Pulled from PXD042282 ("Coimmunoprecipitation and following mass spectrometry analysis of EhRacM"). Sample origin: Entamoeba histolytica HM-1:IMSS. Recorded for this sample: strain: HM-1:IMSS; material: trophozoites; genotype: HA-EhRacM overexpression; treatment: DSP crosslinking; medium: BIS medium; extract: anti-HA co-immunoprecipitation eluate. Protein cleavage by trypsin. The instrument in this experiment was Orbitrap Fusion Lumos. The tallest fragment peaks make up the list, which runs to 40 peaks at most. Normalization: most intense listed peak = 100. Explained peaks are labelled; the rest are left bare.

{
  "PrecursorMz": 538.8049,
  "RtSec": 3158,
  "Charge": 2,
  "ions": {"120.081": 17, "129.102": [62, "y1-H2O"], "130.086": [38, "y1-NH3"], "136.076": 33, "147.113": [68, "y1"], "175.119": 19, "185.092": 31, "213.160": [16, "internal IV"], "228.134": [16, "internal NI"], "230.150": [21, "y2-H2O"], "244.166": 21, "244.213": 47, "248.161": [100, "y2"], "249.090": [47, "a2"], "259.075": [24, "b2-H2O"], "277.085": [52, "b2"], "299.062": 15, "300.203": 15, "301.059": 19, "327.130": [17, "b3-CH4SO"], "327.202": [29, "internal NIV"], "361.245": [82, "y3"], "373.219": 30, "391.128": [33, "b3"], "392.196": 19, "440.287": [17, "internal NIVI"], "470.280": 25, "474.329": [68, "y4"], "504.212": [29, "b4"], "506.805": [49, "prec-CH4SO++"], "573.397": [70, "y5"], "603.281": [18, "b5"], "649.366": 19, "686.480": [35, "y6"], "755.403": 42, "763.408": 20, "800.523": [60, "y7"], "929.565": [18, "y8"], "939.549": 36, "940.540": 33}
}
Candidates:
1) M[+15.9949]ENIVILTK (firm, 99%)
Elemental formula: C47H85N11O15S | Monoisotopic mass: 1075.5947 Da | Share of listed intensity explained: 69% | Bond coverage: 8 of 8 | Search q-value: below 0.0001 | Protein: F-BAR domain-containing protein (EHI_105210, C4M126) | Residues whose order the peaks leave open: none
Likely co-fragmented peptide: RPTIGTEVNYLPTR/3 at m/z 539.63, with y1 = 175.119, y3 = 373.219, y5 = 649.366, b7 = 755.403, y6 = 763.408